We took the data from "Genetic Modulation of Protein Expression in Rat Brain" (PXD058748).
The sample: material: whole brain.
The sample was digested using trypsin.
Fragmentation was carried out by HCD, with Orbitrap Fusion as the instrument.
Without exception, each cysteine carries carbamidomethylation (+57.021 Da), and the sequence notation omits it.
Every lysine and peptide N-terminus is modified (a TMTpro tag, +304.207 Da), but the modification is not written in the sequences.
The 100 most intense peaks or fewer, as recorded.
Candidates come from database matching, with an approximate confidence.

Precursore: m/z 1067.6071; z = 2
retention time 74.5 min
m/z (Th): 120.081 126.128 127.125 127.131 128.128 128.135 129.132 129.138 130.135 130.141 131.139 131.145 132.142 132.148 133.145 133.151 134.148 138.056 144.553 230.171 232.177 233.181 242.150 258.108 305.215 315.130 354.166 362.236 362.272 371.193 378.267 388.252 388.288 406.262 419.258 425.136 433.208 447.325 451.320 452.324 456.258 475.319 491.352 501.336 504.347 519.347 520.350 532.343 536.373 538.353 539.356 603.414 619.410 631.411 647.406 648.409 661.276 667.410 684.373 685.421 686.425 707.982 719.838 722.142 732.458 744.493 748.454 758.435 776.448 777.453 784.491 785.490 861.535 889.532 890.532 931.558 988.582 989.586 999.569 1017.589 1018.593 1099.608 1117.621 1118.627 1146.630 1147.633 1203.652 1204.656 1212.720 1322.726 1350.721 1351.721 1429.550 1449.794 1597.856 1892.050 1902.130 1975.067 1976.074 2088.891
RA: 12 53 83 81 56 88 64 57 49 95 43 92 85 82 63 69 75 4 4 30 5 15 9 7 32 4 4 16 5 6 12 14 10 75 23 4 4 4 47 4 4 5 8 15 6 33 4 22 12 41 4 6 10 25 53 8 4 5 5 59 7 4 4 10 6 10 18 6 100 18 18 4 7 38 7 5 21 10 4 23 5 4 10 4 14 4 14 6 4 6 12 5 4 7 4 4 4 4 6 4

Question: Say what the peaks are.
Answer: b4 776.448, reporter 130.141, reporter 131.145, reporter 128.135, reporter 132.142, reporter 127.125, reporter 132.148, reporter 127.131, b1 406.262, reporter 134.148, reporter 133.151, reporter 129.132, reporter 133.145, y3 685.421, reporter 129.138, reporter 128.128, reporter 126.128, b3 647.406, reporter 130.135, y1 451.320, reporter 131.139, y2 538.353, b5 889.532, b2 519.347, cleaved tag 305.215, b6 1017.589, y6 988.582, b4+i 777.453, a4 748.454, y4 784.491, b2-H2O 501.336, b7 1146.630, b8 1203.652, a1 378.267, b9 1350.721, Imm-F 120.081, y6+i 989.586, a3 619.410, y7 1117.621, int(LQ) 242.150, a2 491.352, b3+i 648.409, b5+i 890.532, b10 1449.794, y3+i 686.425, a5 861.535, int(QE) 258.108, int(LQE) 371.193, a9 1322.726, b4-H2O 758.435, b8+i 1204.656, b9+i 1351.721, y5 931.558, y3-H2O 667.410, b6+i 1018.593, int(EGFV) 433.208, int(QEG) 315.130, b7+i 1147.633, y4+i 785.490, y1+i 452.324, y2+i 539.356, y11-H2O 1597.856, y7-H2O 1099.608, b2+i 520.350, y7+i 1118.627

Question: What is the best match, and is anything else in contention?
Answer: TLQEIQEGFVFSK (very high, 99%)

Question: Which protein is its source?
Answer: Lysosomal-trafficking regulator (Lyst, A0A8I6B436), residues 381 to 393; number of other genes with the same peptide: 2.

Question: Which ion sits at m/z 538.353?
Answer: m/z 538.353 is assigned as y2, that is, the last 2 residues (SK), charge 1+.